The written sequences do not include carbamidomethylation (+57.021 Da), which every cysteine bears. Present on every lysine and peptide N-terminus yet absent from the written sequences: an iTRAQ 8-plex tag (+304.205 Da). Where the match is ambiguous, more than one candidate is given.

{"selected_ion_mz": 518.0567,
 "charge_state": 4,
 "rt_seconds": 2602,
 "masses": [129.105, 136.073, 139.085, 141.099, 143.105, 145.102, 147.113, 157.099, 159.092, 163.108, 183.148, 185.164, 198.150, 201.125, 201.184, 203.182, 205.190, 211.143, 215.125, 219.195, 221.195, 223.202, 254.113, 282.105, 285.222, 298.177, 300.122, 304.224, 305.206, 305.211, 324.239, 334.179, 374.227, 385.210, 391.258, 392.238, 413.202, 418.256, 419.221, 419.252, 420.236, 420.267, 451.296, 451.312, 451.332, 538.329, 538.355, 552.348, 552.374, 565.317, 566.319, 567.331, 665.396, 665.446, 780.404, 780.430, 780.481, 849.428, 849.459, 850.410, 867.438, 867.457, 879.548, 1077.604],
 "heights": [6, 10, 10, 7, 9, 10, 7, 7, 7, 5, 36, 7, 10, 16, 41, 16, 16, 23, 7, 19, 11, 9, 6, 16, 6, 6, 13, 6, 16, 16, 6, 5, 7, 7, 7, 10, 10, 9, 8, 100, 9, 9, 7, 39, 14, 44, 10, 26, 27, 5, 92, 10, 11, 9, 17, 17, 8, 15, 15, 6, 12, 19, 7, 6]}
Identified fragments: 451.312 -> y1+; 552.374 -> y2+; 665.446 -> y3+; 780.481 -> y4+; 879.548 -> y5+; 419.252 -> b1+; 566.319 -> b2+; 665.396 -> b3+; 780.430 -> b4+; 867.457 -> b5+; 1077.604 -> b7+; 849.428 -> b5-H2O+; 850.410 -> b5-NH3+; 391.258 -> a1+; 538.329 -> a2+; 211.143 -> PI internal; 298.177 -> SPI internal; 300.122 -> DSP internal; 413.202 -> DSPI internal
Best hit: NFVDSPIIVDITK
Estimated confidence: near certain
PTMs: only the fixed ones
Chemical formula: C81[13C]14H157N21[15N]2O27
Precursor mass error: -2.5 ppm
Bonds covered: 11 of 12
Neutral mass: 2068.198 Da
Stretches of unproven order: P6-I7

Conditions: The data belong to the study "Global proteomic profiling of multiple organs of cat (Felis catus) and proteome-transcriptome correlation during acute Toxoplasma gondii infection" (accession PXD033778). Sample organism: Felis catus. Sample details: time: 7 days post-infection. Digestion of the proteins employed trypsin. Spectra from TripleTOF 5600.